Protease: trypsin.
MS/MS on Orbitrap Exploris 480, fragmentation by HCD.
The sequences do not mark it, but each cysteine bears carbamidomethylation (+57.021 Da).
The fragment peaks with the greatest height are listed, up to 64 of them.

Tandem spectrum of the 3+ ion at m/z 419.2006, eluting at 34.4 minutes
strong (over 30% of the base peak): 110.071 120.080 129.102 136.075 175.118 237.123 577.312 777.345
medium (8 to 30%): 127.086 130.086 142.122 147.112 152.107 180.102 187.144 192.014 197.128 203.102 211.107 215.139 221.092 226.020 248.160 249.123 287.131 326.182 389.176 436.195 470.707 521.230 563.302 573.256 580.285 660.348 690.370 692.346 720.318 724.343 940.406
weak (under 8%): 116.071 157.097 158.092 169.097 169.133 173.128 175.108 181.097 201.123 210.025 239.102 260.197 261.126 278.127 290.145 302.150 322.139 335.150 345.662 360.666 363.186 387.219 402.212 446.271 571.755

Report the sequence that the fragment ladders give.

Precursor m/z 419.2006 at 3+ works out to 1254.580 Da neutral mass.

y-ion series, C-terminus onward, starting at 19.018 (water plus a proton):
y1 175.118: +156.100 = R
y2 335.150: +160.032 = C(+57.02)
y3 436.195: +101.045 = T
y4 573.256: +137.061 = H
y5 720.318: +147.062 = F
y6 777.345: +57.027 = G
y7 940.406: +163.061 = Y
Spacing between the final y ion and MH+: 315.18 = a gap (residues unknown)

These singly charged ions give only part of the sequence: <315.18>YGFHTCR.

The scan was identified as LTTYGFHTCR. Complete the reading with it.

The gap of 315.18 is LTT, calculated 315.179.
Calculated mass 1254.582 Da; observed 1254.580 Da.

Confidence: 99%
Annotation: 175.118 (y1) | 335.150 (y2) | 436.195 (y3) | 573.256 (y4) | 287.131 (y4++) | 720.318 (y5) | 360.666 (y5++) | 777.345 (y6) | 389.176 (y6++) | 940.406 (y7) | 470.707 (y7++) | 521.230 (y8++) | 571.755 (y9++) | 215.139 (b2) | 158.092 (y1-NH3) | 278.127 (y4-H2O++) | 197.128 (b2-H2O) | 187.144 (a2) | 175.108 (internal-TT-CO) | 203.102 (internal-TT) | 221.092 (internal-YG) | 322.139 (internal-TYG) | 110.071 (H immonium) | 120.080 (F immonium) | 136.075 (Y immonium)